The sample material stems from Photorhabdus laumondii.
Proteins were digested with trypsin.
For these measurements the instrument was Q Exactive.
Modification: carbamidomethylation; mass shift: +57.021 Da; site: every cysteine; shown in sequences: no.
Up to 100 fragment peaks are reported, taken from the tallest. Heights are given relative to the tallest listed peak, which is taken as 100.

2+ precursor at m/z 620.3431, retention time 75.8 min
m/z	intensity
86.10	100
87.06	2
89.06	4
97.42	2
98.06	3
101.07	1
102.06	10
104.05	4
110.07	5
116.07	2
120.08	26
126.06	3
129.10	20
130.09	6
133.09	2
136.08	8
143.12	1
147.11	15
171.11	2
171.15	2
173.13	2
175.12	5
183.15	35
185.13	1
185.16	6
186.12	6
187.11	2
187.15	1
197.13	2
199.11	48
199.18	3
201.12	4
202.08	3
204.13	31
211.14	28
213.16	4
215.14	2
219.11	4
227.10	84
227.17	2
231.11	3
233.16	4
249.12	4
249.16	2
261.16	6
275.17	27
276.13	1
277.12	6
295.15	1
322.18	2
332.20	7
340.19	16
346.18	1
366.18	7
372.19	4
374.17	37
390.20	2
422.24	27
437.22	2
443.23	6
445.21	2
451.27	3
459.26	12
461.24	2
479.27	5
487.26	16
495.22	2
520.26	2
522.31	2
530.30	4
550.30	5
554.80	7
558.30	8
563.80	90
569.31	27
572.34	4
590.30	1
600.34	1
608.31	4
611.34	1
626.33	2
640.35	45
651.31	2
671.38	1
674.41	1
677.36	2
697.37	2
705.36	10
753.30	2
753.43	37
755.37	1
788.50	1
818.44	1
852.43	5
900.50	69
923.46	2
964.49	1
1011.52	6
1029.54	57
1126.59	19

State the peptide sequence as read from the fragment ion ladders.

The neutral mass of the precursor (m/z 620.3431, 2+) is 1238.672 Da.

Reading from the C-terminal end, the y series starts at water plus a proton (19.018):
y1 147.11: +128.09 = K
y2 204.13: +57.02 = G
y3 275.17: +71.04 = A
y4 422.24: +147.07 = F
y5 569.31: +147.07 = F
y6 640.35: +71.04 = A
y7 753.43: +113.08 = L/I
y8 900.50: +147.07 = F
y9 1029.54: +129.04 = E
y10 1126.59: +97.05 = P
Intact peptide (MH+) less the final y ion: 113.09 = L/I

The b-ion series, read from the N-terminus, with a start of 1.007 (one proton):
b2 211.14: +210.13 = a gap (could be L/I + P, in either order)
b3 340.19: +129.05 = E
b4 487.26: +147.07 = F
b5 600.34: +113.08 = L/I
b6 671.38: +71.04 = A
b7 818.44: +147.06 = F

The assignment is LPEFLAFFAGK, and calculation gives its mass as 1238.670 Da. The steps do not tell L from I, so the letters chosen there are not shown by the ladders.

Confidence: very strong
Ions assigned:
86.10 imm(L/I)
102.06 imm(E)
120.08 imm(F)
129.10 y1-H2O+
130.09 y1-NH3+
147.11 y1+
183.15 a2+
185.13 internal LA
186.12 y2-H2O+
187.11 y2-NH3+
199.11 internal PE-CO
204.13 y2+
211.14 b2+
219.11 internal AF
227.10 internal PE
233.16 internal FL-CO
249.12 internal EF-CO
261.16 internal FL
275.17 y3+
276.13 internal FAG
277.12 internal EF
295.15 internal FF
322.18 b3-H2O+
332.20 internal FLA
340.19 b3+
366.18 internal AFF
372.19 internal EFL-H2O
374.17 internal PEF
390.20 internal EFL
422.24 y4+
437.22 internal AFFA
459.26 a4+
461.24 internal EFLA
479.27 internal FLAF
487.26 b4+
554.80 y10-H2O++
558.30 internal PEFLA
563.80 y10++
569.31 y5+
572.34 a5+
600.34 b5+
611.34 precursor-H2O++
640.35 y6+
671.38 b6+
705.36 internal PEFLAF
753.43 y7+
818.44 b7+
900.50 y8+
1011.52 y9-H2O+
1029.54 y9+
1126.59 y10+